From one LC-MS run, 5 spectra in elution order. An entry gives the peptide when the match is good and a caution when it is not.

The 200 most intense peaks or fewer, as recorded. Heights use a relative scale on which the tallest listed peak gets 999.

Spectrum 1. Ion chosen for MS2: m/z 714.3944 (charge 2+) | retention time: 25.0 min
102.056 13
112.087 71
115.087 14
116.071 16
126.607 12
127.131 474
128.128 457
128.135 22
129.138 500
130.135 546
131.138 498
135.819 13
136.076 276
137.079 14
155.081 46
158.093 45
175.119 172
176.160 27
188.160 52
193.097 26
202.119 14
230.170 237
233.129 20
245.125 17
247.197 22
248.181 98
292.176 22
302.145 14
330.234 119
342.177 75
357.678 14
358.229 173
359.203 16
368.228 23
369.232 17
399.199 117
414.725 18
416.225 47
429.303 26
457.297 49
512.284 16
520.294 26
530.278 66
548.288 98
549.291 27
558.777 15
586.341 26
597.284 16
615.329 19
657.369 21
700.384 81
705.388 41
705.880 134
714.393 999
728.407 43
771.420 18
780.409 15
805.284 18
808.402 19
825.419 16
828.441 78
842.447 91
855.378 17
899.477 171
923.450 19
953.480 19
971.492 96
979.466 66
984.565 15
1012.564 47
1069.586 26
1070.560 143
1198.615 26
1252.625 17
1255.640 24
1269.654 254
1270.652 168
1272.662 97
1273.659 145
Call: [TMT6plex]-QVENAGAIGPSR
ID confidence: 99%
Also possible: -
Explained intensity: 76%; Measured neutral mass: 1426.774 Da
Peak assignments:
102.06	E immonium
112.09	R-NH3 immonium
127.13	reporter ion
128.13	reporter ion
128.14	reporter ion
129.14	reporter ion
130.14	reporter ion
131.14	reporter ion
155.08	internal GP
158.09	y_1-NH3
175.12	y_1
230.17	intact tag
245.13	y_2-NH3
330.23	a_1
342.18	y_3-NH3
358.23	b_1
359.20	y_3
399.20	y_4-NH3
416.23	y_4
429.30	a_2
457.30	b_2
512.28	y_5-NH3
586.34	b_3
657.37	y_7
700.38	b_4
705.39	parent-H2O++
705.88	parent-NH3++
714.39	parent++
728.41	y_8
771.42	b_5
825.42	y_9-NH3
828.44	b_6
842.45	y_9
899.48	b_7
953.48	y_10-H2O
971.49	y_10
984.57	a_8
1012.56	b_8
1069.59	b_9
1070.56	y_11

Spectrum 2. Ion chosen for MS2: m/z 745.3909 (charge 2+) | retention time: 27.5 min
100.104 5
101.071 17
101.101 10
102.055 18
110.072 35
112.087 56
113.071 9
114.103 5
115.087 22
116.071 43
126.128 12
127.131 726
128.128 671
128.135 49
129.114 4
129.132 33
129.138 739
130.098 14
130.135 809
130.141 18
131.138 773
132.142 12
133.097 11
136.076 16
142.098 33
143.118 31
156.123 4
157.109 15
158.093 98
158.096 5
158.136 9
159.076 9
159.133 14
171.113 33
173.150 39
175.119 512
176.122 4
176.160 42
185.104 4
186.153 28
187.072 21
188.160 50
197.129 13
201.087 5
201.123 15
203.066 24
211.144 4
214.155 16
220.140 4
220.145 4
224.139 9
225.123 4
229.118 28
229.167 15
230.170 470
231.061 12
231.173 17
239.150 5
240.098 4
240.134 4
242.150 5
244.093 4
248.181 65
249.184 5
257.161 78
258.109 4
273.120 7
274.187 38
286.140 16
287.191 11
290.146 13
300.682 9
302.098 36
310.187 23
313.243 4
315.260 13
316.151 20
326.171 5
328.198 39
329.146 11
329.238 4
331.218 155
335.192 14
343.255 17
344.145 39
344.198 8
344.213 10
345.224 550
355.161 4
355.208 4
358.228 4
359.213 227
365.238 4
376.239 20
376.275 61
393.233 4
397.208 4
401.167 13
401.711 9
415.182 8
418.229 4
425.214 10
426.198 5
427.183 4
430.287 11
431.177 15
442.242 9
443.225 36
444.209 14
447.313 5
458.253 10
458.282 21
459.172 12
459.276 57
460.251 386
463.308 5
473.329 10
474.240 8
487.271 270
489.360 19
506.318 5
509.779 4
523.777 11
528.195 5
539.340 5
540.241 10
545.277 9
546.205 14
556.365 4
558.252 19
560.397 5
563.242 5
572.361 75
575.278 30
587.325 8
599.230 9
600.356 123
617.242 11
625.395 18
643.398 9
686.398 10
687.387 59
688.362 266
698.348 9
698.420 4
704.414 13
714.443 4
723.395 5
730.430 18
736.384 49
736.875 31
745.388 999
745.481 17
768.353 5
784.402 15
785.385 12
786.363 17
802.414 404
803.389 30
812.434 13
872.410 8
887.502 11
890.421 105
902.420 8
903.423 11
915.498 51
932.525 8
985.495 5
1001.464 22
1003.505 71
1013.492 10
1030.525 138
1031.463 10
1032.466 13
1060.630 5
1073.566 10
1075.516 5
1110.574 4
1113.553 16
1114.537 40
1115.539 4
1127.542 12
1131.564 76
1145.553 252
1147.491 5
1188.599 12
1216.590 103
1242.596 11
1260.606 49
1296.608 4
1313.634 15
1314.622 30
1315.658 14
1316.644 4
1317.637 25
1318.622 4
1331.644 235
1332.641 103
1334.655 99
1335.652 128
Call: [TMT6plex]-EQISDIDDAVR
ID confidence: 99%
Also possible: -
Explained intensity: 84%; Measured neutral mass: 1488.767 Da
Peak assignments:
101.07	Q immonium
102.06	E immonium
112.09	R-NH3 immonium
126.13	reporter ion
127.13	reporter ion
128.13	reporter ion
128.14	reporter ion
129.11	R immonium
129.13	reporter ion
129.14	reporter ion
130.14	reporter ion
130.14	reporter ion
131.14	reporter ion
132.14	reporter ion isotope
143.12	internal AV-CO
157.11	y_1-H2O
158.09	y_1-NH3
159.08	internal DA-CO
171.11	internal AV
175.12	y_1
176.12	y_1 isotope
187.07	internal DA
201.12	internal IS
203.07	internal SD
214.16	internal QI-CO
229.12	internal DI
230.17	intact tag
231.06	internal DD
231.17	intact tag isotope
242.15	internal QI
257.16	y_2-NH3
274.19	y_2
286.14	internal DAV
302.10	internal DDA
316.15	internal ISD
328.20	y_3-NH3
331.22	a_1
344.15	internal DID
345.22	y_3
359.21	b_1
401.17	internal DDAV
415.18	internal IDDA
431.18	internal SDID
442.24	y_4-H2O
443.23	y_4-NH3
444.21	internal QISD
459.17	internal DIDD
459.28	a_2
460.25	y_4
487.27	b_2
558.25	y_5-NH3
572.36	a_3
575.28	y_5
600.36	b_3
687.39	b_4
688.36	y_6
736.38	parent-H2O++
736.88	parent-NH3++
745.39	parent++
784.40	b_5-H2O
785.39	b_5-NH3
786.36	y_7-NH3
802.41	b_5
803.39	y_7
872.41	y_8-H2O
887.50	a_6
890.42	y_8
915.50	b_6
985.50	y_9-H2O
1003.51	y_9
1013.49	b_7-NH3
1030.53	b_7
1113.55	y_10-H2O
1114.54	y_10-NH3
1115.54	y_10-NH3 isotope
1127.54	b_8-H2O
1131.56	y_10
1145.55	b_8
1188.60	a_9
1216.59	b_9
1315.66	b_10
Likely interfering peptide: [TMT6plex]-IDEPLEGSEDR/2 at m/z 744.87, with y_2 290.15, b_2 458.28, y_5 563.24, b_3 587.33, y_8 902.42, y_9 1031.46, b_10 1314.62

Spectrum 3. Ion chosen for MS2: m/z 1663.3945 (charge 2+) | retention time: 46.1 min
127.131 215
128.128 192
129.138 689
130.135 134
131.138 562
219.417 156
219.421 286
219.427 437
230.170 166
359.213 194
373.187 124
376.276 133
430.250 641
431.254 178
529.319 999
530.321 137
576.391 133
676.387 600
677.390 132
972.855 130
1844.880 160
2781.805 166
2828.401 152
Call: [TMT6plex]-EAVFPFQPGSVAEVC[Carbamidomethyl]ITFDQANLTVK[TMT6plex]
ID confidence: 60%
Also possible: -
Measured neutral mass: 3324.774 Da
Peak assignments:
127.13	reporter ion
128.13	reporter ion
129.14	reporter ion
130.14	reporter ion
131.14	reporter ion
230.17	intact tag
359.21	b_1
373.19	internal PFQ
376.28	y_1
430.25	b_2
431.25	b_2 isotope
529.32	b_3
530.32	b_3 isotope
576.39	y_3
676.39	b_4
677.39	b_4 isotope

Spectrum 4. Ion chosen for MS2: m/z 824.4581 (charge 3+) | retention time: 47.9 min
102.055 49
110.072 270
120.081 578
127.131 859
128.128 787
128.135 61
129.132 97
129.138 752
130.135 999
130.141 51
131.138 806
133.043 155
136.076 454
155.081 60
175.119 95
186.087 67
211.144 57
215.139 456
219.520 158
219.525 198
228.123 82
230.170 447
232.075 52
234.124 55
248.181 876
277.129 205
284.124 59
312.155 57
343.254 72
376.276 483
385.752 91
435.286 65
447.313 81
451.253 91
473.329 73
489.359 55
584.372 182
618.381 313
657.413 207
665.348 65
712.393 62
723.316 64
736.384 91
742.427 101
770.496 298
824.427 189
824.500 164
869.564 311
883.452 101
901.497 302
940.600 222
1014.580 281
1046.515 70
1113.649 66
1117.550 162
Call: [TMT6plex]-ALGFPEGLVIQAYFAC[Carbamidomethyl]EK[TMT6plex]
ID confidence: 99%
Also possible: -
Explained intensity: 62%; Measured neutral mass: 2470.352 Da
Peak assignments:
102.06	E immonium
120.08	F immonium
127.13	reporter ion
128.13	reporter ion
128.14	reporter ion
129.13	reporter ion
129.14	reporter ion
130.14	reporter ion
130.14	reporter ion
131.14	reporter ion
133.04	C(cam) immonium
136.08	Y immonium
230.17	intact tag
284.12	internal PEG
376.28	y_1
618.38	b_4
665.35	y_3
736.38	y_4
883.45	y_5
901.50	b_7
1014.58	b_8
1046.52	y_6
1113.65	b_9
1117.55	y_7

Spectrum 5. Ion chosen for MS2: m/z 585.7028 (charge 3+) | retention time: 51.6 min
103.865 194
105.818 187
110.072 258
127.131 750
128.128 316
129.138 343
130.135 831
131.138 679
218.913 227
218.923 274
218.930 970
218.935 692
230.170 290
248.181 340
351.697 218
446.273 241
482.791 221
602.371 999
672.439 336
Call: [TMT6plex]-ASITPGTILIILTGR
ID confidence: 60%
Also possible: -
Measured neutral mass: 1754.087 Da
Peak assignments:
127.13	reporter ion
128.13	reporter ion
129.14	reporter ion
130.14	reporter ion
131.14	reporter ion
230.17	intact tag
446.27	y_4
602.37	b_4
672.44	y_6

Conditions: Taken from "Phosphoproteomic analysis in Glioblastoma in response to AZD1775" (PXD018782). Sampled organism(s): Homo sapiens. Proteins were digested with trypsin. Tandem mass spectra were obtained by HCD.